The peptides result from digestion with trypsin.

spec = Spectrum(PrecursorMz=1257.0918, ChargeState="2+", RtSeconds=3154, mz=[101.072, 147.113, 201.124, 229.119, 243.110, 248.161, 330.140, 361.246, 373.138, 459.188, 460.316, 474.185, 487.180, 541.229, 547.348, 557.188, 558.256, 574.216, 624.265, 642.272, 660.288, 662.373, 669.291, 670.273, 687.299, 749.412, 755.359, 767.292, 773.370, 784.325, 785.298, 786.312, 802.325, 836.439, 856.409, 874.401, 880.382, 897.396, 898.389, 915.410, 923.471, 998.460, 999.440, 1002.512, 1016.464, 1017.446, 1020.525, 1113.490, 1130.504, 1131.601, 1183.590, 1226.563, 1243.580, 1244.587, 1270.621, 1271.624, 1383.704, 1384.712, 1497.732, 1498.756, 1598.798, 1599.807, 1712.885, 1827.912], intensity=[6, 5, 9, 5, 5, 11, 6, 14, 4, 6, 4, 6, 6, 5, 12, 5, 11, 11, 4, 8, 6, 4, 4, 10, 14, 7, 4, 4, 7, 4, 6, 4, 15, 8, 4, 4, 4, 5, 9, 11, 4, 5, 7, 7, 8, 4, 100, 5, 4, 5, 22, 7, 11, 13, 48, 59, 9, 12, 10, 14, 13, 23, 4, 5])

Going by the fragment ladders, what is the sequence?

At charge 2+, a precursor m/z of 1257.0918 gives a neutral mass of 2512.169 Da.

The y series goes from the C-terminus, and its starting value is water plus a proton (19.018):
y1 147.113: +128.095 = K
y2 248.161: +101.048 = T
y3 361.246: +113.085 = L/I
y4 460.316: +99.070 = V
y5 547.348: +87.032 = S
y6 662.373: +115.025 = D
y7 749.412: +87.039 = S
y8 836.439: +87.027 = S
y9 923.471: +87.032 = S
y10 1020.525: +97.054 = P
y11 1183.590: +163.065 = Y
y12 1270.621: +87.031 = S
y13 1383.704: +113.083 = L/I
y15 1598.798: +215.094 = possibly N + T, or Q + S
From the final y ion to the whole peptide (MH+): 914.38 = residues left unassigned

b series (read from the N-terminus; start 1.007, a proton):
b2 229.119: +228.112 = possibly D + L/I, or E + V, or M + P
b? 558.256: +329.137 = residues left unassigned
b? 687.299: +129.043 = E
b? 802.325: +115.026 = D
b? 915.410: +113.085 = L/I
b? 1016.464: +101.054 = T
b? 1130.504: +114.040 = N
b? 1243.580: +113.076 = L/I

Reading, N- to C-terminus: [228.112 Da][329.137 Da]EDLTNLSYPSSSDSVLTK (unresolved stretches are given as masses). L stands for leucine or isoleucine, which have the same mass.

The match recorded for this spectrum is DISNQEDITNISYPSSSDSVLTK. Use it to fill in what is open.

228.112 Da is DI, whose residues add up to 228.111.
329.137 Da is SNQ, whose residues add up to 329.134.
Its calculated mass is 2512.182 Da, and the precursor gives 2512.169.

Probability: 90%
Identified fragments: 101.072 [imm(Q)], 147.113 [y(1)], 201.124 [a(2)], 229.119 [b(2)], 243.110 [int NQ], 248.161 [y(2)], 330.140 [int SNQ], 361.246 [y(3)], 373.138 [int QED], 459.188 [int SNQE], 460.316 [y(4)], 474.185 [int PSSSD], 487.180 [int NQED], 541.229 [b(5)-NH3], 547.348 [y(5)], 558.256 [b(5)], 662.373 [y(6)], 669.291 [b(6)-H2O], 670.273 [b(6)-NH3], 687.299 [b(6)], 749.412 [y(7)], 785.298 [b(7)-NH3], 802.325 [b(7)], 836.439 [y(8)], 897.396 [b(8)-H2O], 898.389 [b(8)-NH3], 915.410 [b(8)], 923.471 [y(9)], 999.440 [b(9)-NH3], 1002.512 [y(10)-H2O], 1016.464 [b(9)], 1020.525 [y(10)], 1130.504 [b(10)], 1183.590 [y(11)], 1226.563 [b(11)-NH3], 1243.580 [b(11)], 1244.587 [b(11) isotope], 1270.621 [y(12)], 1271.624 [y(12) isotope], 1383.704 [y(13)], 1384.712 [y(13) isotope], 1598.798 [y(15)], 1599.807 [y(15) isotope]